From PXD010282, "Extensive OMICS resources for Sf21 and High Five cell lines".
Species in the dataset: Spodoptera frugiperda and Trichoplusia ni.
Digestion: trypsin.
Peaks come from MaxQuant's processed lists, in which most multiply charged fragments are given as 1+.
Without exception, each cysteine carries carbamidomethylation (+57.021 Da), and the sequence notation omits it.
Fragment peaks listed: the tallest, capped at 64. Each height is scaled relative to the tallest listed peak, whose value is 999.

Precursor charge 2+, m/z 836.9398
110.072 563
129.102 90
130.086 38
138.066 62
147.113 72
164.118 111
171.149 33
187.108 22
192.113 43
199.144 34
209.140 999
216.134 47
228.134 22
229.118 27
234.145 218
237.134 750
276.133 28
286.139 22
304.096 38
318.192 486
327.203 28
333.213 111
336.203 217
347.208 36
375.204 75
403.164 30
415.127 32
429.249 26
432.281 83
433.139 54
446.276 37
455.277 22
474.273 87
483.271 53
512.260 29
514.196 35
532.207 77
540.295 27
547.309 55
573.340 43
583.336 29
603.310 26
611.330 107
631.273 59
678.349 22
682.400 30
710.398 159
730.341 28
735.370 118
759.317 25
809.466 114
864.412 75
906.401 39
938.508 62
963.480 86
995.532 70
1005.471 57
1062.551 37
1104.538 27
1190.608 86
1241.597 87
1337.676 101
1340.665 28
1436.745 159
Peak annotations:
m/z 147.113: y1 +K
m/z 234.145: y2 +S
m/z 333.213: y3 +V
m/z 432.281: y4 +V
m/z 547.309: y5 +D
m/z 678.349: y6 +M
m/z 735.370: y7 +G
m/z 864.412: y8 +E
m/z 963.480: y9 +V
m/z 1062.551: y10 +V
m/z 1190.608: y12 +GA
m/z 1337.676: y13 +F
m/z 1436.745: y14 +V
m/z 237.134: b2 +HV
m/z 336.203: b3 +V
m/z 483.271: b4 +F
m/z 540.295: b5 +G
m/z 611.330: b6 +A
m/z 710.398: b7 +V
m/z 809.466: b8 +V
m/z 938.508: b9 +E
m/z 995.532: b10 +G
m/z 1241.597: b12 +MD
m/z 1340.665: b13 +V
m/z 129.102: y1-18
m/z 130.086: y1-17
m/z 216.134: y2-18
m/z 318.192: b3-18
m/z 209.140: a2
m/z 455.277: a4
m/z 583.336: a6
m/z 682.400: a7
m/z 171.149: internal-VV-28
m/z 187.108: internal-VS
m/z 199.144: internal-VV
m/z 228.134: internal-GAV
m/z 229.118: internal-VE
m/z 276.133: internal-FGA
m/z 286.139: internal-VEG
m/z 304.096: internal-GMD
m/z 327.203: internal-GAVV
m/z 375.204: internal-VFGA
m/z 403.164: internal-GMDV
m/z 433.139: internal-EGMD
m/z 110.072: H immonium
Interpretation: HVVFGAVVEGMDVVSK (prob. 99%)
Formula: C75H121N19O22S
Explained intensity: 86%
Backbone bonds with an ion: 14 of 15
Residues whose order the peaks leave open: H1-V2